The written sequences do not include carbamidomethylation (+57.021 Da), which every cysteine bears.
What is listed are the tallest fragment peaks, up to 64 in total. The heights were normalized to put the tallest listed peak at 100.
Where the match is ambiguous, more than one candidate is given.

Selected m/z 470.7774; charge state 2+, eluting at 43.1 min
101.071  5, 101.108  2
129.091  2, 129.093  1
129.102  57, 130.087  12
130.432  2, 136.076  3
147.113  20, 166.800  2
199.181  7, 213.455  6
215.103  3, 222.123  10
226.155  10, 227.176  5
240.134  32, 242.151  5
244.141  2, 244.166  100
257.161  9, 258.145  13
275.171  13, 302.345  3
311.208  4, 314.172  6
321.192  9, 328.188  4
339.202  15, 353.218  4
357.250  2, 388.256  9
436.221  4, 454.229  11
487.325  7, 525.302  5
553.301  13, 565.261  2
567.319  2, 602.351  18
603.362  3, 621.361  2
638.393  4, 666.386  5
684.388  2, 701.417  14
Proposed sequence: (pyro)-QKVDVIQK (99%)
PTMs: cyclisation to pyroglutamate on the N-terminus
Elemental formula: C42H73N11O13
Bond coverage: 6 of 7
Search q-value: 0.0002
Source protein: Large ribosomal subunit protein uL4m (YML6, P51998)
Position in protein: 241-248
Order not shown by the fragments: Q1-K2
Annotation: {"244.17": "y4²⁺", "129.10": "y1-H2O", "240.13": "b2", "147.11": "y1", "602.35": "y5", "339.20": "b3", "701.42": "y6", "258.15": "y2-NH3", "553.30": "b5", "275.17": "y2", "130.09": "y1-NH3", "454.23": "b4", "222.12": "b2-H2O", "388.26": "y3", "321.19": "b3-H2O", "257.16": "y2-H2O", "487.33": "y4", "314.17": "int(VDV)", "525.30": "a5", "101.07": "imm. Q", "666.39": "b6", "242.15": "int(IQ)", "328.19": "int(DVI)", "436.22": "b4-H2O", "311.21": "a3", "215.10": "int(VD)", "684.39": "y6-NH3", "101.11": "imm. K"}

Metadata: The analysed material came from Saccharomyces cerevisiae. Conditions of this sample: material: isolated mitochondria; extract: digitonin-solubilised protein complexes, blue native gel slice; fraction: gel slice 113. The protease used was trypsin. Note that the instrument was Orbitrap Exploris 480.